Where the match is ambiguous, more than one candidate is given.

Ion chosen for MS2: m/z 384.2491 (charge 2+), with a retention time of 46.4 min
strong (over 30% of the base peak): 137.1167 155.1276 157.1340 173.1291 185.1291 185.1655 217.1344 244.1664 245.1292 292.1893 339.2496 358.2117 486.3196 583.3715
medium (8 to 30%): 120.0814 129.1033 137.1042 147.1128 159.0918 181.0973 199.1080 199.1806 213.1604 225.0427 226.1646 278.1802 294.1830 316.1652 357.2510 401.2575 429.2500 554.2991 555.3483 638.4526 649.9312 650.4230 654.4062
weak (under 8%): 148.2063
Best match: LAPFIAK[+8.0142]
Certainty: high
Close rivals: none in contention
Modified residues: a heavy SILAC label on K7
Calculated monoisotopic mass: 766.4833 Da
Precursor mass error: +0.5 ppm
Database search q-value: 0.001
Peak labels: 155.13 y(1), 226.16 y(2), 339.25 y(3), 486.32 y(4), 583.37 y(5), 292.19 y(5)++, 654.41 y(6), 185.13 b(2), 429.25 b(4), 137.12 y(1)-H2O, 157.13 a(2), 401.26 a(4), 217.13 PF-CO internal, 245.13 PF internal, 316.17 APF internal, 358.21 PFI internal, 120.08 imm. F

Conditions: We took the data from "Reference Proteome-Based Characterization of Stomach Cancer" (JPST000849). The material is from Homo sapiens. Conditions of this sample: strain: MKN-74; material: cells; health: stomach cancer; fraction: fraction 7. The digest was prepared with trypsin. Measured on Q Exactive (HCD).